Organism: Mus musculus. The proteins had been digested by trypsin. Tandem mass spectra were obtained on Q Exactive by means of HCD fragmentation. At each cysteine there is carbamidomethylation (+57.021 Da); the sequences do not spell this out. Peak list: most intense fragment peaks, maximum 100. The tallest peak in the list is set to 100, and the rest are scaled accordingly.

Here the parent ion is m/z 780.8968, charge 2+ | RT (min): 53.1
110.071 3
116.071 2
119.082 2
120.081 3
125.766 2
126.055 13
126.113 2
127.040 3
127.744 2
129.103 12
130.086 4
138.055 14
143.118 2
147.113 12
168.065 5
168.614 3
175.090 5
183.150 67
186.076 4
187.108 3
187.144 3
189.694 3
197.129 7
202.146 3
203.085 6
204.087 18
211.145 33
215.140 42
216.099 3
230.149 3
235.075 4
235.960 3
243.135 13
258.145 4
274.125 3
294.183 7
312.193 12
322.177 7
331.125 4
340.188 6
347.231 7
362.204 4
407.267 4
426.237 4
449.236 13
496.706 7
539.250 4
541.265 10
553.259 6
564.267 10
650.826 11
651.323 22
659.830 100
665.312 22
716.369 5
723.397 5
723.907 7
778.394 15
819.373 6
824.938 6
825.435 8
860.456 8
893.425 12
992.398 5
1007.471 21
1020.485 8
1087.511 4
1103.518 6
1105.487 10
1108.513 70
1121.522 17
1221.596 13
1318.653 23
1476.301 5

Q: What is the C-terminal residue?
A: K = lysine.

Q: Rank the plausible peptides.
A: {"ELPITNDITDSSQK": "99%"}

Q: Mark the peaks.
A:
147.113: y1
362.204: y3
449.236: y4
564.267: y5
665.312: y6
778.394: y7
893.425: y8
1007.471: y9
1108.513: y10
1221.596: y11
1318.653: y12
659.830: y12²⁺
716.369: y13²⁺
243.135: b2
340.188: b3
129.103: y1-H2O
130.086: y1-NH3
258.145: y2-NH3
650.826: y12-H2O²⁺
322.177: b3-H2O
215.140: a2
312.193: a3
183.150: internal LP-CO
211.145: internal LP
216.099: internal TN
331.125: internal TND
426.237: internal PITN
541.265: internal PITND

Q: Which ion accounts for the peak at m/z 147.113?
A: Assignment for m/z 147.113: y1, i.e. the last residue (K), charge 1+.

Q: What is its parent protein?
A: Ankyrin-2 (Ank2, Q8C8R3), residues 2241 to 2254.

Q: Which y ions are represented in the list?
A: y1, y3, y4, y5, y6, y7, y8, y9, y10, y11, y12 and y13.

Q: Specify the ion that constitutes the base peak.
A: At m/z 659.830: y12²⁺, corresponding to the last 12 residues (PITNDITDSSQK), charge 2+.